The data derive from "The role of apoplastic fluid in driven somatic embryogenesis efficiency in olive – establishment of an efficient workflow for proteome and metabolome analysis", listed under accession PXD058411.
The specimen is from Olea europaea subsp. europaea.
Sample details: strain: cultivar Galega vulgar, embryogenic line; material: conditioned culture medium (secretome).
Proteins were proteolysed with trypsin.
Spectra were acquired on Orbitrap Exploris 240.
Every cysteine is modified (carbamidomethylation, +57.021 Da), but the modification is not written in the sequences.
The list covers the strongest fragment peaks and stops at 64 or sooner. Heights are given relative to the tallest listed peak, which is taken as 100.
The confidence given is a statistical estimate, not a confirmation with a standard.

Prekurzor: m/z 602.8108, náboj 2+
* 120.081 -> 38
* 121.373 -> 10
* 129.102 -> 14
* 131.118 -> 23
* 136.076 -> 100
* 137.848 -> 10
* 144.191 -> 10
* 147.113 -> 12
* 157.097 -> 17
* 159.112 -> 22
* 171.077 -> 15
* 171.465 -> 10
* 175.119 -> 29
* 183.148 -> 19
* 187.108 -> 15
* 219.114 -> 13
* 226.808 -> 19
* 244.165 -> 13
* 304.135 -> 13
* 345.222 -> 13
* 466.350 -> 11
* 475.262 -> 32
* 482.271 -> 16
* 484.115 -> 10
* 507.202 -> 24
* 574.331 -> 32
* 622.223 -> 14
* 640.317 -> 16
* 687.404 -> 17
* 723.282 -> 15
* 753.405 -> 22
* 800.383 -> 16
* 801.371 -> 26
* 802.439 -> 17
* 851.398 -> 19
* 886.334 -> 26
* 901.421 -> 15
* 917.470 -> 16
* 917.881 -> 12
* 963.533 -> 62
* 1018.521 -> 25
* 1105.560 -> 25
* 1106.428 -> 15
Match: VSTDDLVSVNR
Reliability: high, 99%
Theoretical neutral mass: 1203.6095 Da
Error: -2.1 ppm
Share of listed intensity explained: 26%
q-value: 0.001
Source protein: Vesicle-fusing ATPase (OLEA9_A049065, A0A8S0URA1)
Protein's organism: Olea europaea
Precursor neutral mass: 1203.607 Da
Residues whose order the peaks leave open: S8-N10
Assigned peaks: a2 159.11, y1 175.12, b2 187.11, y4 475.26, y5 574.33, y6 687.40, y7 802.44, y8 917.47, y9 1018.52, y10 1105.56